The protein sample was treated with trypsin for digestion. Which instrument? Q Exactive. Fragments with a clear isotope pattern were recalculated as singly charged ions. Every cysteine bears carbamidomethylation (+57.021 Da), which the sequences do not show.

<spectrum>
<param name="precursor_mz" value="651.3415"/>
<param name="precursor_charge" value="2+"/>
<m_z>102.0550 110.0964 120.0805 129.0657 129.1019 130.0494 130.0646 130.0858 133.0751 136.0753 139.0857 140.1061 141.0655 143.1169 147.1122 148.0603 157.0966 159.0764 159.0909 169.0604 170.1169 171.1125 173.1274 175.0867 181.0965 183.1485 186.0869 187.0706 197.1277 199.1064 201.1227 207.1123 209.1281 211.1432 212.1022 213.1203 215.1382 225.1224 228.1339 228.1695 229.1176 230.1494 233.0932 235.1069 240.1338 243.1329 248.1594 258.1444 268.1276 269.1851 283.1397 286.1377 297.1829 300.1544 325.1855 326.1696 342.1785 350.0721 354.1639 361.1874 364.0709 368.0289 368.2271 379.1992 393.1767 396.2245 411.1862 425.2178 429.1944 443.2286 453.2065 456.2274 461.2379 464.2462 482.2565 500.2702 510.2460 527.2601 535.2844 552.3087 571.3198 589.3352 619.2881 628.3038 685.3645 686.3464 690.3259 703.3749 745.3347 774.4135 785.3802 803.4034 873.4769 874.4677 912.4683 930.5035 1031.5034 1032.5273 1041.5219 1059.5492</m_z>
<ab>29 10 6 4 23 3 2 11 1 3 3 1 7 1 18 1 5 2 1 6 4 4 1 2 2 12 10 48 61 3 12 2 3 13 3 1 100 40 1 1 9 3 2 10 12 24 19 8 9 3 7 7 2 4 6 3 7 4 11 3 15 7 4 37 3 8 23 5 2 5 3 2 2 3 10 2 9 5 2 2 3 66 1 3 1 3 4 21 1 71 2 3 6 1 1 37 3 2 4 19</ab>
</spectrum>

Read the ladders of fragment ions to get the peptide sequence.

Neutral precursor mass: 1300.668 Da, from m/z 651.3415 at charge 2+.

y ladder from the C-terminus, baseline water + proton = 19.018:
y1 147.1122: +128.0944 = K
y2 248.1594: +101.0472 = T
y3 379.1992: +131.0398 = M
y5 589.3352: +210.1360 = a gap that may be L/I + P (this step gives no order)
y6 703.3749: +114.0397 = N
y7 774.4135: +71.0386 = A
y8 873.4769: +99.0634 = V
y9 930.5035: +57.0266 = G
y10 1059.5492: +129.0457 = E
Gap between the last y ion and the whole peptide (MH+): 242.13 = a gap that may be E + L/I, or K + N (this step gives no order)

b ions read from the N-terminal end; the starting point is a proton (1.007):
b2 243.1329: +242.1256 = a gap that may be E + L/I, or K + N (this step gives no order)
b ion 429.1944: +186.0615 = a gap that may be W, or A + D, or E + G (this step gives no order)

What the steps support is [gap 242.1256]EGVAN[gap 210.1360]MTK; they leave the rest open.

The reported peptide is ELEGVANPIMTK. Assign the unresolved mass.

Gap 242.1256 -> EL (242.127)
Gap 210.1360 -> PI (210.137)
Whole peptide: calculated 1300.670 Da, measured 1300.668.

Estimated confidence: 99%
Ions assigned: 215.1382 a(2), 774.4135 y(7), 589.3352 y(5), 187.0706 internal EG, 225.1224 b(2)-H2O, 930.5035 y(9), 379.1992 y(3), 102.0550 a(1), 243.1329 b(2), 129.1019 y(1)-H2O, 411.1862 b(4)-H2O, 703.3749 y(6), 248.1594 y(2), 1059.5492 y(10), 147.1122 y(1), 211.1432 internal PI, 183.1485 internal PI-CO, 354.1639 b(3)-H2O, 130.0858 y(1)-NH3, 186.0869 internal AN, 268.1276 internal EGV-H2O, 396.2245 internal ANPI, 286.1377 internal EGV, 342.1785 internal GVAN, 283.1397 internal ANP, 325.1855 internal NPI, 169.0604 internal EG-H2O, 873.4769 y(8), 157.0966 internal GV, 443.2286 internal PIMT, 171.1125 internal VA, 300.1544 internal LEG, 361.1874 y(3)-H2O, 571.3198 y(5)-H2O, 686.3464 y(6)-NH3, 230.1494 y(2)-H2O, 212.1022 internal NP, 429.1944 b(4), 233.0932 internal MT, 456.2274 internal NPIM, 159.0764 internal EG-CO, 228.1339 internal GVA, 685.3645 y(6)-H2O, 143.1169 internal VA-CO